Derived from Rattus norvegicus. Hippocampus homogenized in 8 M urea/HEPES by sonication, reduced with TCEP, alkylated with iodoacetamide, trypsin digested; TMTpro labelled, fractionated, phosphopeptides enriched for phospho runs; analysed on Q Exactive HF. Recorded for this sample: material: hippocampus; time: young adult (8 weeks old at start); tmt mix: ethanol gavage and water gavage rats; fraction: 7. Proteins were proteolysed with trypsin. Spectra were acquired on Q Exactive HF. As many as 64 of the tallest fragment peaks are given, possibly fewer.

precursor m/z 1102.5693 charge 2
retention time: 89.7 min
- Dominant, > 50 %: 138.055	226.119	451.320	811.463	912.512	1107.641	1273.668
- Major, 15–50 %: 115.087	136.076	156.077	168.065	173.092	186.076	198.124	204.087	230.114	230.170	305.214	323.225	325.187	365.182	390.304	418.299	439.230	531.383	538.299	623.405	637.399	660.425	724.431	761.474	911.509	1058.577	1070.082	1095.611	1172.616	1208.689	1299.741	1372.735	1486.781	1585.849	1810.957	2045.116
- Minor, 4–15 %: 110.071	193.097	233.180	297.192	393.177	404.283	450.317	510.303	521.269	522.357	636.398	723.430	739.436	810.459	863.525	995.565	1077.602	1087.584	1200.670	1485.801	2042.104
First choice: TAGYPQVNVTNFTSSWK(tmtpro) - 99%
Theoretical neutral mass: 2203.1234 Da
Error: +0.3 ppm
Order taken from the database: T1-A2, P5-F12
Assignments:
  136.076 imm. Y
  173.092 b2
  230.114 b3
  305.214 tag ion
  325.187 internal PQV
  365.182 a4
  393.177 b4
  439.230 internal PQVN
  451.320 y1
  538.299 internal PQVNV
  637.399 y2
  724.431 y3
  811.463 y4
  912.512 y5